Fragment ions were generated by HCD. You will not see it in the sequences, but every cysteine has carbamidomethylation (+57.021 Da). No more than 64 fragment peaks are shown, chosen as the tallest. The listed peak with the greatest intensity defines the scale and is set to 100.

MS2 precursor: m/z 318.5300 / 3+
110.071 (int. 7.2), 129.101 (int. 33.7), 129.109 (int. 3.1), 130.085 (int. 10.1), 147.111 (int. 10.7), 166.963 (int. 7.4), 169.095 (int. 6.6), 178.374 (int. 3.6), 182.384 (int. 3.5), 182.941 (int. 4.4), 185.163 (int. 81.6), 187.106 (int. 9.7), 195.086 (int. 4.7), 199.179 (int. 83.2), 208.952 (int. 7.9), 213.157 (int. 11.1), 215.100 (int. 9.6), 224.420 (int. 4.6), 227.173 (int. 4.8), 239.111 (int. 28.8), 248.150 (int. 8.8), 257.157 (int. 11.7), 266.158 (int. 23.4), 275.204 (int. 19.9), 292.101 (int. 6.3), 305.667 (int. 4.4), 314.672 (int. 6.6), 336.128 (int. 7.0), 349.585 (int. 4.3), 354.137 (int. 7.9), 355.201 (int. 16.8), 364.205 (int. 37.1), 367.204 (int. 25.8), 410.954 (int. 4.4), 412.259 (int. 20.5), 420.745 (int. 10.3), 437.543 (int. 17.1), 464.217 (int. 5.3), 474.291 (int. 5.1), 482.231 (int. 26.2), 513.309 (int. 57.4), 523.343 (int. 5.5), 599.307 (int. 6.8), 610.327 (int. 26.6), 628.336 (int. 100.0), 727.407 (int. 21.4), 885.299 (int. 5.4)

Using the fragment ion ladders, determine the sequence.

The precursor ion (m/z 318.5300, charge 3+) has a neutral mass of 952.568 Da.

y fragments, read from the C-terminus, starting with one water and one proton (19.018):
y1 147.111: +128.093 = K
y2 275.204: +128.093 = K
y3 412.259: +137.055 = H
y4 513.309: +101.050 = T
y5 628.336: +115.027 = D
y6 727.407: +99.071 = V
What remains between the final y ion and the whole peptide (MH+)? 226.17 = possibly L/I + L/I

So far the sequence reads <gap 226.17>VDTHKK, with masses in place of the unread parts.

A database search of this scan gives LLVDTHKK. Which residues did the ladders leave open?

Gap 226.17 -> LL (226.168)
Peptide mass: 952.571 Da (calculated).

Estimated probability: 99%
Fragment matches: Imm-H = 110.071; y1-H2O = 129.101; y1-NH3 = 130.085; y1 = 147.111; int. LV-CO = 185.163; int. VD-CO = 187.106; a2 = 199.179; int. LV = 213.157; int. VD = 215.100; b2 = 227.173; int. TH = 239.111; y4-H2O++ = 248.150; y4++ = 257.157; int. HK = 266.158; y2 = 275.204; y5-H2O++ = 305.667; y5++ = 314.672; int. DTH-H2O = 336.128; int. DTH = 354.137; y6-H2O++ = 355.201; y6++ = 364.205; int. THK = 367.204; y3 = 412.259; y7++ = 420.745; int. DTHK = 482.231; y4 = 513.309; y5-H2O = 610.327; y5 = 628.336; y6 = 727.407